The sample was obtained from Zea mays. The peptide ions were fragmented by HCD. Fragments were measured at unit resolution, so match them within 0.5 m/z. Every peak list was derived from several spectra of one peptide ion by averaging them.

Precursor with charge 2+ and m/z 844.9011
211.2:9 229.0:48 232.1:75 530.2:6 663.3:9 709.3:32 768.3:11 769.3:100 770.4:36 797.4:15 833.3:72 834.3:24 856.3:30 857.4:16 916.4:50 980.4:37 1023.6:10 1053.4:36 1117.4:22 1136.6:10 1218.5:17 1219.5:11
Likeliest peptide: VEEITHFPEM[Oxidation]LDGR [high]
Modifications: oxidation on M10
Order taken from the database: V1-E2, E3-I4, P8-D12, G13-R14
Identified fragments: 232.1: y2, 833.3: y7, 980.4: y8, 1117.4: y9, 1218.5: y10, 229.0: b2, 709.3: b6, 856.3: b7, 211.2: b2-H2O, 834.3: y7 13C, 857.4: b7 13C, 1219.5: y10 13C